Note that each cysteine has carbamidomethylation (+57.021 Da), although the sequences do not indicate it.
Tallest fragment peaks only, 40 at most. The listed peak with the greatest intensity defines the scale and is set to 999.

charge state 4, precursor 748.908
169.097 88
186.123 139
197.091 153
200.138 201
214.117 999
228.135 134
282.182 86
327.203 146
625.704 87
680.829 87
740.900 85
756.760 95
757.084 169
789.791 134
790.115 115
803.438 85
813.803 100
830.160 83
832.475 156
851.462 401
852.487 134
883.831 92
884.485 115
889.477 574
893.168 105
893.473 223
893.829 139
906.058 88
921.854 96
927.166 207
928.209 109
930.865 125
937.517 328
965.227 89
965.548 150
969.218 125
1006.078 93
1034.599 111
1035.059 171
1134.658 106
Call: VNINGGAVSLGHPIGM[Oxidation]SGARIVGHLTHALK, probability 0.60
Observed mass: 2991.603 Da
Peak labels:
a2: 186.123
b2-NH3: 197.091
internal NI-CO: 200.138
b2: 214.117
internal NI: 228.135
b3: 327.203
y22+++: 756.760
y25+++: 832.475
y26+++: 851.462
y27+++: 889.477
y28+++: 927.166
y18++: 937.517

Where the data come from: The sample comes from Homo sapiens. Protease used: trypsin. The peptide ions were fragmented by HCD.